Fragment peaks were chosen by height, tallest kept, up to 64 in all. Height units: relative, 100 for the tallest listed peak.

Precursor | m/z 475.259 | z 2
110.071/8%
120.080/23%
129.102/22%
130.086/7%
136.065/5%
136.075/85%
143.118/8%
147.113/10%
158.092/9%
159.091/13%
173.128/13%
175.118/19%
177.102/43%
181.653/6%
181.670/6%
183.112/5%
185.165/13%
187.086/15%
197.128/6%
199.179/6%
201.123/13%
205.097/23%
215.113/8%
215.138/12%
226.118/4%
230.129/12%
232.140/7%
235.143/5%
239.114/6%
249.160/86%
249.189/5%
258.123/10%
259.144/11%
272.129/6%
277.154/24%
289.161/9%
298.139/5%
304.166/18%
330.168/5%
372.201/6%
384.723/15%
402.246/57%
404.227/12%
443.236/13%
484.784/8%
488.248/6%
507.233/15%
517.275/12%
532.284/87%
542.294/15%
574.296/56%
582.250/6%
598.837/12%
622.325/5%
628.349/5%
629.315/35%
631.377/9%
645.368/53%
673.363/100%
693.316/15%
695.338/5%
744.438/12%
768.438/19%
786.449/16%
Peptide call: YLVGDIGRG (confidence 0.99)
PTMs: none | Molecular formula: C42H68N12O13 | Theoretical neutral mass: 948.5029 Da | Bond coverage: 7 of 8 | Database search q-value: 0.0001 | Measured neutral mass: 948.503 Da
Annotation:
* 136.075 = immonium Y
* 215.113 = y2-NH3
* 232.140 = y2
* 249.160 = a2
* 259.144 = y5 2+
* 277.154 = b2
* 289.161 = y3
* 384.723 = y8-H2O 2+
* 402.246 = y4
* 517.275 = y5
* 574.296 = y6
* 673.363 = y7
* 768.438 = y8-H2O
* 786.449 = y8
Further peaks fit a co-eluting peptide: GFVLGATAGR, charge 2, m/z 474.77; its peaks: y1 175.118, b2 205.097, b3 304.166, y4 404.227, y6 532.284, y7 645.368, y8 744.438

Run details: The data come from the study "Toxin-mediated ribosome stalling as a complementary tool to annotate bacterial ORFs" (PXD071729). The sample was prepared from Mycobacterium tuberculosis H37Rv. The protease here was trypsin. Spectrometer: Orbitrap Eclipse.